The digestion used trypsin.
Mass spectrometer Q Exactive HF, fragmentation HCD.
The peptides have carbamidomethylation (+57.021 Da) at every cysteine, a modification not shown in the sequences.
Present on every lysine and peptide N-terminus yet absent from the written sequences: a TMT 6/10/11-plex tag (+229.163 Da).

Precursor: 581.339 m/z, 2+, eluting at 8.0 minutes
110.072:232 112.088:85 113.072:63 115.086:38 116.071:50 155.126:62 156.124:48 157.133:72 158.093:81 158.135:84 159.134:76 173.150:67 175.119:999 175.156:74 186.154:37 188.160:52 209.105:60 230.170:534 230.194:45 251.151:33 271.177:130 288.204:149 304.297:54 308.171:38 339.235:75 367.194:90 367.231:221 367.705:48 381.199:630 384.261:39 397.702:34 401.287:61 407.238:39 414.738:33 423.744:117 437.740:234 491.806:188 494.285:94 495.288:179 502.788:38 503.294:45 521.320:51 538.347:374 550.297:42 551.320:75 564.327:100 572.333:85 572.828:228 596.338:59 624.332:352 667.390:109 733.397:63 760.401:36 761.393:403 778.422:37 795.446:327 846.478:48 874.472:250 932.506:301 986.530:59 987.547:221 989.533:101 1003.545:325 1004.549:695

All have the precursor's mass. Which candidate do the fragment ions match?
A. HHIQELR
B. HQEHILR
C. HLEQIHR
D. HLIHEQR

It is B, HQEHILR. Ion types: b and y; matched: 8 for A, 14 for B, 5 for C and 5 for D.

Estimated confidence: 99%
Matched peaks: 175.12 -> y1, 381.20 -> b4^2, 230.17 -> tag ion, 761.39 -> b4, 538.35 -> y4, 624.33 -> b3, 795.45 -> y6, 874.47 -> b5, 437.74 -> b5^2, 110.07 -> Imm-H, 572.83 -> p-NH3^2, 367.23 -> b1, 495.29 -> b2, 288.20 -> y2, 271.18 -> y2-NH3, 667.39 -> y5, 494.29 -> b6^2, 572.33 -> p-H2O^2, 112.09 -> Imm-R-NH3, 158.09 -> y1-NH3, 339.24 -> a1, 733.40 -> a4, 401.29 -> y3, 596.34 -> a3, 521.32 -> y4-NH3, 846.48 -> a5, 384.26 -> y3-NH3, 778.42 -> y6-NH3, 251.15 -> internal-HI